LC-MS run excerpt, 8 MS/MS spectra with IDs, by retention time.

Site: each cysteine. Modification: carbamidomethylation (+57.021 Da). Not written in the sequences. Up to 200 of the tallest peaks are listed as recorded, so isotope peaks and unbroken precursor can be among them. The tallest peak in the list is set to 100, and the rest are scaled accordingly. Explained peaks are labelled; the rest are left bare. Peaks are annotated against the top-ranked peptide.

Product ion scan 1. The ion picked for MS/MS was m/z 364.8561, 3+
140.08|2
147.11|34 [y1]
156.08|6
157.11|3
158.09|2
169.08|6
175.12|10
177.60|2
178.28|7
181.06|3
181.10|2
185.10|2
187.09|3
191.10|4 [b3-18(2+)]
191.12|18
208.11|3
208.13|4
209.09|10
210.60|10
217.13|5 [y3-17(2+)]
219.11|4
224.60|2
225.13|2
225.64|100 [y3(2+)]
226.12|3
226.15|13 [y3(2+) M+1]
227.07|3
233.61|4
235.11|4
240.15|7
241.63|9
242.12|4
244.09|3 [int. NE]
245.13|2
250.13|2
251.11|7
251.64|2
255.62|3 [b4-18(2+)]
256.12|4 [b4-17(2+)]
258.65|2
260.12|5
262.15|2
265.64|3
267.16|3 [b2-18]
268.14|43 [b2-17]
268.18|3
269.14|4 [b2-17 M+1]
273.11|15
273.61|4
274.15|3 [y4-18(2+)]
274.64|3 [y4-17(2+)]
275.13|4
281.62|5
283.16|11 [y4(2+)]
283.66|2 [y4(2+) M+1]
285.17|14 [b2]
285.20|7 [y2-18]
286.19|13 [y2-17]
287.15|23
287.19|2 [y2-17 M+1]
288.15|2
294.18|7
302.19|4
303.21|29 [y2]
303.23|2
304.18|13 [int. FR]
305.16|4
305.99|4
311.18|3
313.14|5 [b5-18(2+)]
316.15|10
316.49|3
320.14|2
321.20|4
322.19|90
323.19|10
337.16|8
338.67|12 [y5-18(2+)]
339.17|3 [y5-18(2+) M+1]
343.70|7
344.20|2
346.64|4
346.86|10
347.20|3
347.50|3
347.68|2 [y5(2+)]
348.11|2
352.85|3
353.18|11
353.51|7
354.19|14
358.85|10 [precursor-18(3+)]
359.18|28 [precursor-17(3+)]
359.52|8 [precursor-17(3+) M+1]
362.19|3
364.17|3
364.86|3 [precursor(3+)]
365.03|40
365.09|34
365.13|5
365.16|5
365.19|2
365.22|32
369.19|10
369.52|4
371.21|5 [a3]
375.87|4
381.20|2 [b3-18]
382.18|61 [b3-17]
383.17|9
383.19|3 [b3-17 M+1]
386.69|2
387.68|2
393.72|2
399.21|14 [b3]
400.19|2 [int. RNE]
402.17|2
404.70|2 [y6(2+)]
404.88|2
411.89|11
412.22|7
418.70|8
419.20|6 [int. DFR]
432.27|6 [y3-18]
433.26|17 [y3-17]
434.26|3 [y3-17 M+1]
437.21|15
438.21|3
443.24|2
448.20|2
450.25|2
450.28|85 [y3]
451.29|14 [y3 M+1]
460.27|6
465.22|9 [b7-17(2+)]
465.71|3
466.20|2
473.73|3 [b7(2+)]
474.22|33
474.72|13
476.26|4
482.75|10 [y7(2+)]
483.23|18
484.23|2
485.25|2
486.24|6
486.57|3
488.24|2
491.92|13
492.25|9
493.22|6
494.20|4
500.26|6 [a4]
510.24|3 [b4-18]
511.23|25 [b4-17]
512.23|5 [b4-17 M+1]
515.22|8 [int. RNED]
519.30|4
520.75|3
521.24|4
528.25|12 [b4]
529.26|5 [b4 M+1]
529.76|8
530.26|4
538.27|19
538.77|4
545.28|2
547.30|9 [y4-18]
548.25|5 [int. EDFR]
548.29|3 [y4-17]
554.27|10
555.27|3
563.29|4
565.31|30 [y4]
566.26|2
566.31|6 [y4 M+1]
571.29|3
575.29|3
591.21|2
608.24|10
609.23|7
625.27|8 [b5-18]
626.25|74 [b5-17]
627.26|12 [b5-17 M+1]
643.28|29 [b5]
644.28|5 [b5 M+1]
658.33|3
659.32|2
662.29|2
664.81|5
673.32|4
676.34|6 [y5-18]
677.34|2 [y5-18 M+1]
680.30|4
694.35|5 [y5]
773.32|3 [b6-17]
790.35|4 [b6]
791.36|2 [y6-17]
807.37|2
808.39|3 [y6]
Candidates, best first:
#1 QRNEDFRK 99%

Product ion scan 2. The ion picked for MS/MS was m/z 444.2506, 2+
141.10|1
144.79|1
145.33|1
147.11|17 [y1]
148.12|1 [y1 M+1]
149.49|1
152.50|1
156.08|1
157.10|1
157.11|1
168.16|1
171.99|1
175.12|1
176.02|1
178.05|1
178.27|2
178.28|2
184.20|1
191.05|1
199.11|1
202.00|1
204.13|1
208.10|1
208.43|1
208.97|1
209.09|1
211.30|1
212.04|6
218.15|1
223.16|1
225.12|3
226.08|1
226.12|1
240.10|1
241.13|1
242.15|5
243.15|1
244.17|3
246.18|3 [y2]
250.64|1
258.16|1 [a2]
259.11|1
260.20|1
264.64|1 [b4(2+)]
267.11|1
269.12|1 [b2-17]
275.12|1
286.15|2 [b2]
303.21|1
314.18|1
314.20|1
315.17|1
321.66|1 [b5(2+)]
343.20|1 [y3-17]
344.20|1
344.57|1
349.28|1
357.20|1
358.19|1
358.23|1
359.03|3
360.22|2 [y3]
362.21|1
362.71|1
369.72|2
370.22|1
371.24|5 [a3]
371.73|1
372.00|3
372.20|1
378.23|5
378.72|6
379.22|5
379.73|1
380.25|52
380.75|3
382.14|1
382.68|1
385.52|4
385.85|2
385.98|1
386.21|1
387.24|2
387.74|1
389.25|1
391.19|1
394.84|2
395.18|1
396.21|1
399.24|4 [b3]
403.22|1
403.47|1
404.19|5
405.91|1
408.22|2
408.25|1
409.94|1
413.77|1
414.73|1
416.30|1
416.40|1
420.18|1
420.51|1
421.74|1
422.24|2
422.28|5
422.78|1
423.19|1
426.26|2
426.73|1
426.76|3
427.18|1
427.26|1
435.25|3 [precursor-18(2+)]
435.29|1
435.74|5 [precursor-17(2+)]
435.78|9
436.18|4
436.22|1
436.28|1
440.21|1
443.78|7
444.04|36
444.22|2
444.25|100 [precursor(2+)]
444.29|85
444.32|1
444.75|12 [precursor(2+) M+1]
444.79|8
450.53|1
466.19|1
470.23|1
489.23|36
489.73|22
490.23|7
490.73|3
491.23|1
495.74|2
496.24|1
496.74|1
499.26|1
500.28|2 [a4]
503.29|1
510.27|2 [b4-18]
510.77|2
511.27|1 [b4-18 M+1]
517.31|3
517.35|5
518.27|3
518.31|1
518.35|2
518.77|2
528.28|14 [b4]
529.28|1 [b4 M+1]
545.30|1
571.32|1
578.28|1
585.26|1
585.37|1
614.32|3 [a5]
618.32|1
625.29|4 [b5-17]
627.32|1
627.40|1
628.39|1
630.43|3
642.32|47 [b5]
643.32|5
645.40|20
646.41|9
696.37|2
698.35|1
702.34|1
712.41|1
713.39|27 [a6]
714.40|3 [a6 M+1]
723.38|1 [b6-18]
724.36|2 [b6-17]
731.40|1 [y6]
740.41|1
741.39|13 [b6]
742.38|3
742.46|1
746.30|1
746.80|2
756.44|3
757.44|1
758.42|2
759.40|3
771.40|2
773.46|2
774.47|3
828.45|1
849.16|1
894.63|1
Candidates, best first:
#1 RELENVK 98%
From protein: Uveal autoantigen with coiled-coil domains and ankyrin repeats (UACA, Q9BZF9) | Location: 669-675
Another precursor seems to contribute: LQQTLRK, charge 2, m/z 443.78; its peaks: b2 242.15, y2 303.21, y3 416.30, y4 517.35, y5 645.40, y6 773.46

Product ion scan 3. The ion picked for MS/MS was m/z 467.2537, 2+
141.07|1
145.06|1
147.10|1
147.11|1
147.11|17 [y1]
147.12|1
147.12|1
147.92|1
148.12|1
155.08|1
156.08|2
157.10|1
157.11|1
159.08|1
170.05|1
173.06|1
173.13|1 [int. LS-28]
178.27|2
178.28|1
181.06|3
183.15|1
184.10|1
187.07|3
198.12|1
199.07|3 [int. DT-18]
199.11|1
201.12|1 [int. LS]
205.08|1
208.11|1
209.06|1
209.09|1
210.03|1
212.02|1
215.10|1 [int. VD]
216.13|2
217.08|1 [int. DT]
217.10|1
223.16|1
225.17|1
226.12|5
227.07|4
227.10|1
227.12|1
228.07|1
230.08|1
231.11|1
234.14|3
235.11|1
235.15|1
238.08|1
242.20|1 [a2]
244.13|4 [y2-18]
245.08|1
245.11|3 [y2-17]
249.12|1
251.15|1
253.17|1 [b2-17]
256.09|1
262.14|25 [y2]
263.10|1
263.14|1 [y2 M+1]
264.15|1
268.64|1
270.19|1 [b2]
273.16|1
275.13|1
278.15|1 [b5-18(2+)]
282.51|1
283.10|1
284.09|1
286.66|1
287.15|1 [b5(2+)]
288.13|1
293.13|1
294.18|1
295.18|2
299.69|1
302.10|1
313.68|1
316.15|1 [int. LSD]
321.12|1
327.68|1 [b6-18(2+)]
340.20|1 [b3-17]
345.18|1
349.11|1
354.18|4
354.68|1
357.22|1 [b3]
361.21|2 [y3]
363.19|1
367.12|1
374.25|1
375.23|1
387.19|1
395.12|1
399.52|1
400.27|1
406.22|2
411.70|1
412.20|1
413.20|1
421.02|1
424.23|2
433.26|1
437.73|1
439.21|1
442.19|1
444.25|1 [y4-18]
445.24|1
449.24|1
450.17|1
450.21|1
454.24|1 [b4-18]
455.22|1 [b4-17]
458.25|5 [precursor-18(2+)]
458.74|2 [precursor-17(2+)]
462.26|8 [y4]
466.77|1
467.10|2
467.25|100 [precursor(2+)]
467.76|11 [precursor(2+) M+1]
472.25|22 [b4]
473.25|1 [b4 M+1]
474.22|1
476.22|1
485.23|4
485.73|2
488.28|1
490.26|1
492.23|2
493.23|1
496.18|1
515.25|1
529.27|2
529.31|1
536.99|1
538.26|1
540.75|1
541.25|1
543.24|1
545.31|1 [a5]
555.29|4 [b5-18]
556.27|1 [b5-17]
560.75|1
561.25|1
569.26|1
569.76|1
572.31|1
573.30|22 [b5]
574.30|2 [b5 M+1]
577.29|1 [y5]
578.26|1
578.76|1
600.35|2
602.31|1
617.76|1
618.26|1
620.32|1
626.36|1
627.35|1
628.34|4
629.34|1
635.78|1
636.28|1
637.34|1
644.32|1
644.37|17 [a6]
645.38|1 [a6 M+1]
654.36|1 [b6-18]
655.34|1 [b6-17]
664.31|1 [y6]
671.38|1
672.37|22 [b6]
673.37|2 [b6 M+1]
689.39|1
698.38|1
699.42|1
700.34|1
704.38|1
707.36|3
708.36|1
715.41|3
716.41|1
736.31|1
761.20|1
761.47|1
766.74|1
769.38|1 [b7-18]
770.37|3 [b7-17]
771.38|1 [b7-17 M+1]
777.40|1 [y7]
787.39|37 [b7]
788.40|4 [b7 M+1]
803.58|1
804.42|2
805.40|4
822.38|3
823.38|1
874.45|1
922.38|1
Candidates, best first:
#1 RLSDTVDK 99%

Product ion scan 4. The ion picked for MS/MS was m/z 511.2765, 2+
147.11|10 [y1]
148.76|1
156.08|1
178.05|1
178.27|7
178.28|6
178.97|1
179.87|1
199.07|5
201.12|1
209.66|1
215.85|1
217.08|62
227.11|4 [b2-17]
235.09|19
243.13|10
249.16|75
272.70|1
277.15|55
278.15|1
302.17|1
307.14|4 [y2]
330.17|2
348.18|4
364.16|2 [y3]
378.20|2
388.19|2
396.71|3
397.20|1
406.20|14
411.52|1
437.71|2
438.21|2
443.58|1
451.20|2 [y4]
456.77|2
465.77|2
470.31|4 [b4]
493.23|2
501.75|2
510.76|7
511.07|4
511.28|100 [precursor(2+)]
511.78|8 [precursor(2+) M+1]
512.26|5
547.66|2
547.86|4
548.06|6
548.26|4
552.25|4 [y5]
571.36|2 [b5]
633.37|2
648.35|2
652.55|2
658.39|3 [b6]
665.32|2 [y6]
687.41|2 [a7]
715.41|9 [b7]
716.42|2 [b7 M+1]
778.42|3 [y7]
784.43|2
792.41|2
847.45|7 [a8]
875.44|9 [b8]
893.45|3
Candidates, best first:
#1 SRLITSGCK 90%

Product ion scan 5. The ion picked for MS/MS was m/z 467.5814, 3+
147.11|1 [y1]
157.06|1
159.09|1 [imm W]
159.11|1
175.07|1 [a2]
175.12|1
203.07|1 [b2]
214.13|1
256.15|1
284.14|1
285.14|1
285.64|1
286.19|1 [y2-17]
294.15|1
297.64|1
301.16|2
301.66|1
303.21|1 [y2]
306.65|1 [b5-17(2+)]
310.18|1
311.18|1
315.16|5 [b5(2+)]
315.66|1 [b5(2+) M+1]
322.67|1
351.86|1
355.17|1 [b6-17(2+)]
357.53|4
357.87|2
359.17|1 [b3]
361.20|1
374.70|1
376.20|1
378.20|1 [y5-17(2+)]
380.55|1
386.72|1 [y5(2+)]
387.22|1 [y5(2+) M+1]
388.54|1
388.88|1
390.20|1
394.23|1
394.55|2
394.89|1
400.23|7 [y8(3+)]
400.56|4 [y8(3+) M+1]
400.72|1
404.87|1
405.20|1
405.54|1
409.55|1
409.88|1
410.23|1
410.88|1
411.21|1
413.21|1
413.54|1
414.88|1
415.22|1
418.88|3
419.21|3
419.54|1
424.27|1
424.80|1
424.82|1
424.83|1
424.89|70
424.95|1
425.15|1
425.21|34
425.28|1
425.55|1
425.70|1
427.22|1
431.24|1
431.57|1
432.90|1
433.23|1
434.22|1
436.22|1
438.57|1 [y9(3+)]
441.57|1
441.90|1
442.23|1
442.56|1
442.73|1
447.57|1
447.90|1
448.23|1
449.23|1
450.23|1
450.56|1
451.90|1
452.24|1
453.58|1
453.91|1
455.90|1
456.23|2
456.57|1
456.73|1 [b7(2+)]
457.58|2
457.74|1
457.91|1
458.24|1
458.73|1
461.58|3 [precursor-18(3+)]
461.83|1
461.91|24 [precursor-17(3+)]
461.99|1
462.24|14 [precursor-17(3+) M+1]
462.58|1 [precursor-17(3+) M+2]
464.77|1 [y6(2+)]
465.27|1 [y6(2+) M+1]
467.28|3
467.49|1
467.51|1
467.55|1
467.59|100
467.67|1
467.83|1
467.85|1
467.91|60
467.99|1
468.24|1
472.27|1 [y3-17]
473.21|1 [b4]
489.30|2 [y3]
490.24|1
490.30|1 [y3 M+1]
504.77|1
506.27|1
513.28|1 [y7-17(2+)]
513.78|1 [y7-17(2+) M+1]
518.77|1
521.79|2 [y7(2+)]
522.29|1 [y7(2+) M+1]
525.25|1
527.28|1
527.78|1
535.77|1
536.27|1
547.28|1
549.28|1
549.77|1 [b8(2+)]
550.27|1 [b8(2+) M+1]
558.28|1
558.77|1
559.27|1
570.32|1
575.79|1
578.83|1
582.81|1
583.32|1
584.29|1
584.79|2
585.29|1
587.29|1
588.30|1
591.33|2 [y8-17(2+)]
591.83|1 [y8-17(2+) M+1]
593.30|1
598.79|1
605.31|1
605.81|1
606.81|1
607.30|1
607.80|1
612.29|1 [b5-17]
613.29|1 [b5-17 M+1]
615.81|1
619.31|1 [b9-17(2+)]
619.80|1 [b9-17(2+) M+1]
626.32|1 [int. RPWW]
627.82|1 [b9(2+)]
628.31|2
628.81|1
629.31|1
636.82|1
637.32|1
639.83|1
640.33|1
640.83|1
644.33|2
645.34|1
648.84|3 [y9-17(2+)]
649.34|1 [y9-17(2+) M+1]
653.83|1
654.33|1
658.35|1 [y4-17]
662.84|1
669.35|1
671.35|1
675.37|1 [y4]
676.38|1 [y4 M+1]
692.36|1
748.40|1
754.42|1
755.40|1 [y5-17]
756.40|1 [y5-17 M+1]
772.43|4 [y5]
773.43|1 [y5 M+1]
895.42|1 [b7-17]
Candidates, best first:
#1 SDRNRPWWRK 99%
From protein: GTPase-activating protein and VPS9 domain-containing protein 1 (GAPVD1, Q14C86) | Location: 971-980

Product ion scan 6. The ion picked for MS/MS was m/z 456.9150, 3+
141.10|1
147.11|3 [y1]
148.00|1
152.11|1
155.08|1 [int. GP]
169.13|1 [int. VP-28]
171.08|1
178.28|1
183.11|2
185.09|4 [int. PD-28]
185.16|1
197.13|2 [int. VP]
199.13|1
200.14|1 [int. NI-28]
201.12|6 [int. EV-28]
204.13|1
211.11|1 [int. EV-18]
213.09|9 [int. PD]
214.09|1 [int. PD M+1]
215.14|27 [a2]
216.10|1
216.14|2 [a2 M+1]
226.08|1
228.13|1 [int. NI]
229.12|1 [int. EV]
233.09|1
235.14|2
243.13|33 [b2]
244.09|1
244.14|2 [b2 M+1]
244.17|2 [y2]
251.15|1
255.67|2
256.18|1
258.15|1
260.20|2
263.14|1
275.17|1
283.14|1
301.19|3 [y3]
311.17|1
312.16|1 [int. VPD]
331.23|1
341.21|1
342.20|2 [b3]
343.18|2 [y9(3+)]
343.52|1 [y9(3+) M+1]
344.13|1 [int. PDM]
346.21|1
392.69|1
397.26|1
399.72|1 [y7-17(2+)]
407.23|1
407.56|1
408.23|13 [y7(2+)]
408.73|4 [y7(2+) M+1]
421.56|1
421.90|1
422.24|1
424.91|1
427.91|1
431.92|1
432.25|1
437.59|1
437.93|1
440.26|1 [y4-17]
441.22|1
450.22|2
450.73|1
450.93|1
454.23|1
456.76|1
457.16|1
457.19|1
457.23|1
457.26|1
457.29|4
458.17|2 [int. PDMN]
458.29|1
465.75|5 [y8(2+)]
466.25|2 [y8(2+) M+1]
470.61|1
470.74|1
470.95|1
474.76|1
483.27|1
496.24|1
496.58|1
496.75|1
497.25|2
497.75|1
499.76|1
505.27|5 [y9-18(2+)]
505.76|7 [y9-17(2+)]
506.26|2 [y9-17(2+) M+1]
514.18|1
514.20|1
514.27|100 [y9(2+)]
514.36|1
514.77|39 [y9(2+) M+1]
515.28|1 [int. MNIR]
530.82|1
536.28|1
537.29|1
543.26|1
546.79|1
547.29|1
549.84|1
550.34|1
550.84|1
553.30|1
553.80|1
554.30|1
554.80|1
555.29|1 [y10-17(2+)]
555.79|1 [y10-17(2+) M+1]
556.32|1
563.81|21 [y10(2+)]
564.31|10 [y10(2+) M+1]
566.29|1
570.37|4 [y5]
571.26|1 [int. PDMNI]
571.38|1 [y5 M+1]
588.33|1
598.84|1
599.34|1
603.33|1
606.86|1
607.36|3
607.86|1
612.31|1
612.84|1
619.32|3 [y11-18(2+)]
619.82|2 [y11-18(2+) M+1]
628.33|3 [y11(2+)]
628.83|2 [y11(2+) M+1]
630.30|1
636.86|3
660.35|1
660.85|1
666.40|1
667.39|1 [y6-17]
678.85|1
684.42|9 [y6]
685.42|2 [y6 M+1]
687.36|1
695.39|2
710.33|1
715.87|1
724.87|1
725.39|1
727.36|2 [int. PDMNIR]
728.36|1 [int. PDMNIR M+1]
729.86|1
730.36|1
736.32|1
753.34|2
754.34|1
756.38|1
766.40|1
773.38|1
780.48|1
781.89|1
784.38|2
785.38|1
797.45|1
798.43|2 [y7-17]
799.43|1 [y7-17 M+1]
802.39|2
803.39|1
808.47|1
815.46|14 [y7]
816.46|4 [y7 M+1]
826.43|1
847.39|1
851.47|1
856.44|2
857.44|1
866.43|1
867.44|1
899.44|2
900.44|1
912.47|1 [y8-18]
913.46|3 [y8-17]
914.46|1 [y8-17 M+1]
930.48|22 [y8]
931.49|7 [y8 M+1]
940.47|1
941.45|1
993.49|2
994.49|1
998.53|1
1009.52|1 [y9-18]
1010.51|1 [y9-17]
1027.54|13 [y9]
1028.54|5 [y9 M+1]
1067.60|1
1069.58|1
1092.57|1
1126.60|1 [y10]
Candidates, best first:
#1 LEVPDMNIRGPK 99%
From protein: Neuroblast differentiation-associated protein AHNAK (AHNAK, Q09666) | Location: 2482-2493

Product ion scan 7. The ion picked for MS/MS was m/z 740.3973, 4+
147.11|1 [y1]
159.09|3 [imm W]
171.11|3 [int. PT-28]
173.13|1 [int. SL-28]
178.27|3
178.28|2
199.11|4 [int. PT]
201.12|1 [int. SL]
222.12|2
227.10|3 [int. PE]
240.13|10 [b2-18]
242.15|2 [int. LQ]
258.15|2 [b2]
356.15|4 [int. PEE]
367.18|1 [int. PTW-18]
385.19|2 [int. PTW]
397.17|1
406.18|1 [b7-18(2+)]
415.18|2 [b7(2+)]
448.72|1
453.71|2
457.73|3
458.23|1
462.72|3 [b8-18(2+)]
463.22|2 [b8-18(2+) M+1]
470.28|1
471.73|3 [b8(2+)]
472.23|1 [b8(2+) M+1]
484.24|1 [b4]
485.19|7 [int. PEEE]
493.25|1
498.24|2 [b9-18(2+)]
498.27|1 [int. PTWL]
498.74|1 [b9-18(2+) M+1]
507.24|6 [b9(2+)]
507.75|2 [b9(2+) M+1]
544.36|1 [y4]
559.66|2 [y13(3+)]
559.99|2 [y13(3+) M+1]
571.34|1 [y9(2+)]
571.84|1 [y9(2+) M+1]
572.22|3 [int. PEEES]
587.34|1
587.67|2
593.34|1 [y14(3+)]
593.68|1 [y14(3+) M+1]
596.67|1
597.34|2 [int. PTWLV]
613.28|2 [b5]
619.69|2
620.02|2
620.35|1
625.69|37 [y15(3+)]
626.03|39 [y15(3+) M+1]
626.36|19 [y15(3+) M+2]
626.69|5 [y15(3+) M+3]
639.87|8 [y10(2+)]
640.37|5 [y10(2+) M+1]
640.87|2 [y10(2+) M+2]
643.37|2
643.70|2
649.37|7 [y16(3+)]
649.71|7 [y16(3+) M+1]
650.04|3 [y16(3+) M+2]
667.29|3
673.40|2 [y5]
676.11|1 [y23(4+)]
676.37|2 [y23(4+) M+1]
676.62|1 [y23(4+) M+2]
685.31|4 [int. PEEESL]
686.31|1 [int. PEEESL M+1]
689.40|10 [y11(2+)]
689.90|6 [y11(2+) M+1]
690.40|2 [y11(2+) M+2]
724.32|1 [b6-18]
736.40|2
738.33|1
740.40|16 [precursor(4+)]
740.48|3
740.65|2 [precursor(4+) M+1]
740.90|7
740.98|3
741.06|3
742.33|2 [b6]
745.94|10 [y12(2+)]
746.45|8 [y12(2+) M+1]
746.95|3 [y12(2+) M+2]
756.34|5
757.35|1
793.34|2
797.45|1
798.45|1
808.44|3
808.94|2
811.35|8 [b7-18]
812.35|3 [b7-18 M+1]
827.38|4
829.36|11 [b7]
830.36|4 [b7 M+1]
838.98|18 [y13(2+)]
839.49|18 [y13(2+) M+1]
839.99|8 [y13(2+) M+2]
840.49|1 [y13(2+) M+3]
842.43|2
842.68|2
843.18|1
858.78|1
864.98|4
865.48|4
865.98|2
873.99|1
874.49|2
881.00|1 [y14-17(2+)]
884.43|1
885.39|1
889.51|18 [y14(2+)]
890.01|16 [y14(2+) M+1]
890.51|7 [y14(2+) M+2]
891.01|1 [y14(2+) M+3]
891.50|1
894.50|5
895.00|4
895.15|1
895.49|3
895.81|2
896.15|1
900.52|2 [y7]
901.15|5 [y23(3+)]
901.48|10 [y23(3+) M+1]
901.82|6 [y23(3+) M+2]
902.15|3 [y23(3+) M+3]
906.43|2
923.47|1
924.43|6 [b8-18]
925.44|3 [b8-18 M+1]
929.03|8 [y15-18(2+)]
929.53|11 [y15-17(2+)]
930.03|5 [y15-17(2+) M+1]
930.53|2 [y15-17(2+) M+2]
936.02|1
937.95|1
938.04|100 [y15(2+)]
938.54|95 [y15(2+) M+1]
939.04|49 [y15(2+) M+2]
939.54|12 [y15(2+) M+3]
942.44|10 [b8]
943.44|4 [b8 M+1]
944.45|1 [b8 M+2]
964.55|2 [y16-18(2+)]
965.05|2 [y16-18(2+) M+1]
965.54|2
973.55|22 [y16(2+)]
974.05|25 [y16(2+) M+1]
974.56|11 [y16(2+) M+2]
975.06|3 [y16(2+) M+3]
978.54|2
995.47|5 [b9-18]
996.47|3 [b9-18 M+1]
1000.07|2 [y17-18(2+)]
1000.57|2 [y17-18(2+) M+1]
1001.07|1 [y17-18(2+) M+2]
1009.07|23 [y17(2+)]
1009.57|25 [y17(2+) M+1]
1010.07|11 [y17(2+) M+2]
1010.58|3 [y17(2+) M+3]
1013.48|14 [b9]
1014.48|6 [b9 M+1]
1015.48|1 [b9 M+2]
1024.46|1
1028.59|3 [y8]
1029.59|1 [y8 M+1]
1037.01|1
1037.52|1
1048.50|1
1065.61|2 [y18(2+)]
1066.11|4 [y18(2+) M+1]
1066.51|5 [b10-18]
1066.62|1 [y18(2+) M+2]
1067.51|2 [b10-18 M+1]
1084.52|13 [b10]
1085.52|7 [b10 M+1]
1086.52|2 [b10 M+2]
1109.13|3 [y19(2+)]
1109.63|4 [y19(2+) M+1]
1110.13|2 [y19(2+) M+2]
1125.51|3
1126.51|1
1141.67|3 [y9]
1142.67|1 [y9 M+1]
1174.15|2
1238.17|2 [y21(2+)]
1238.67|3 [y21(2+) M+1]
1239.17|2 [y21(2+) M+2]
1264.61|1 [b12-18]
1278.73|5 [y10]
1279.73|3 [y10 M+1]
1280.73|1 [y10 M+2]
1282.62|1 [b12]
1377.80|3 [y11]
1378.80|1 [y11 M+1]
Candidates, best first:
#1 EKPEEESLAAPTWLVHLQQVERQIK 99%
From protein: Protein transport protein Sec16A (SEC16A, O15027) | Location: 1864-1888

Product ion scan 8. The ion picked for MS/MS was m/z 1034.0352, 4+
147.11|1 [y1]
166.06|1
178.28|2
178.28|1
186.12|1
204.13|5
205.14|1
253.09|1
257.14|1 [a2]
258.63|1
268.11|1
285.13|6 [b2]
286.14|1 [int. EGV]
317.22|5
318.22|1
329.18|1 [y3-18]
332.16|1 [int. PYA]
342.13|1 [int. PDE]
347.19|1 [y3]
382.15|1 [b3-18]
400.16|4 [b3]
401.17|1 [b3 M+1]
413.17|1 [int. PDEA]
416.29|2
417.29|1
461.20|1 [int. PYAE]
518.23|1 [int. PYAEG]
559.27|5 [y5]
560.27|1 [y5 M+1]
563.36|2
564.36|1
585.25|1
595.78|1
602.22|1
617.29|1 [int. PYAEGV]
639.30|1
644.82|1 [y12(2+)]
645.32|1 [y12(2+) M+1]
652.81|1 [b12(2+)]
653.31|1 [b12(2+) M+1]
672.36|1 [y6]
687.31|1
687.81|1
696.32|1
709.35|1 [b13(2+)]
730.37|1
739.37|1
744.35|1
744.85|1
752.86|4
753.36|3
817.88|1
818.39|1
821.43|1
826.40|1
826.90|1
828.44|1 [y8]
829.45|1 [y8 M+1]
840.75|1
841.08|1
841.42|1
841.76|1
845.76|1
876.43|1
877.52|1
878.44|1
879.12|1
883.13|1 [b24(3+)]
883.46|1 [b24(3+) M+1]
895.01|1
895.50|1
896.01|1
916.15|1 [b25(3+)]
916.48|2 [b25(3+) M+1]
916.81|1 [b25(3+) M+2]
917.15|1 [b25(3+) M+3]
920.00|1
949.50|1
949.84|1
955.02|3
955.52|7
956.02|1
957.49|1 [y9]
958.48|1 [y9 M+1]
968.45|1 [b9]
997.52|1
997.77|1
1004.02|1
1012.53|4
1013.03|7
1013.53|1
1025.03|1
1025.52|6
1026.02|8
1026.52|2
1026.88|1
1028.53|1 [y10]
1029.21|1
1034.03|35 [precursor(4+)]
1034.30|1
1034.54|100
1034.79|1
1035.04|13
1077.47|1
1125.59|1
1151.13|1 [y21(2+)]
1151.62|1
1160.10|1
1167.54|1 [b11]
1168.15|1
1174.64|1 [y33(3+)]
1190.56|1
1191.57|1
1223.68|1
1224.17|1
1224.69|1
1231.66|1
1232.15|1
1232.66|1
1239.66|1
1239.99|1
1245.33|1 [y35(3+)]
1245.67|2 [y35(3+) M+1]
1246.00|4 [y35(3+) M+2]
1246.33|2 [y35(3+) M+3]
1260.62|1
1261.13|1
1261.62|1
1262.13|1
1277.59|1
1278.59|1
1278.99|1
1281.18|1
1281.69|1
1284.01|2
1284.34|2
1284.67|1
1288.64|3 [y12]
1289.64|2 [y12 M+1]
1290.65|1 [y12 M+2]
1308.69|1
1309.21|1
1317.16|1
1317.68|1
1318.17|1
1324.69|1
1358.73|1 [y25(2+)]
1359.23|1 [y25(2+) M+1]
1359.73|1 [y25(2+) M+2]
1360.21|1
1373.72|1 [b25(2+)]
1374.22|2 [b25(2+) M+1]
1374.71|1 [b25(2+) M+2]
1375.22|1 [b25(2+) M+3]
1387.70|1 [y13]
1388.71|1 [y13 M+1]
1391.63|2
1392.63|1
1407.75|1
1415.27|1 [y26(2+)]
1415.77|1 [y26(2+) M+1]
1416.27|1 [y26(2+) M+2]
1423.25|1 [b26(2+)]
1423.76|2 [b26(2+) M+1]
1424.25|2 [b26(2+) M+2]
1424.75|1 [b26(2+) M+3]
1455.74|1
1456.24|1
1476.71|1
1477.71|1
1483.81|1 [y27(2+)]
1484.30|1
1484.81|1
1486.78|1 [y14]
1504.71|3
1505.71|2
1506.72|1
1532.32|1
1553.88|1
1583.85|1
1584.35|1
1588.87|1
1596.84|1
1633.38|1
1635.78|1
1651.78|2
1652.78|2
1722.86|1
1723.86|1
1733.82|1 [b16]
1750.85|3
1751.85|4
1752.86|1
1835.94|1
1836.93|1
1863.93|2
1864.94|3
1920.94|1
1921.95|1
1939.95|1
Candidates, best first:
#1 FHDPDSAVVAQHLTNTVFVDRALIVVPYAEGVIPDEAK 90%
From protein: Serine/arginine-rich splicing factor 11 (SRSF11, Q05519) | Location: 83-120

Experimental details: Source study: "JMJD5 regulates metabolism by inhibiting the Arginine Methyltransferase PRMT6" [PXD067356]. Organisms in this study: Homo sapiens and Mus musculus. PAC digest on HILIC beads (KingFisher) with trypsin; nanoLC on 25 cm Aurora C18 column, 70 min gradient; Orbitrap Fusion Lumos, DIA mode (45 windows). Experimental condition: genotype: JMJD5 catalytically dead mutant. The peptides come from proteins digested with trypsin. The fragmentation method was HCD, and the measurements were made on Orbitrap Fusion Lumos.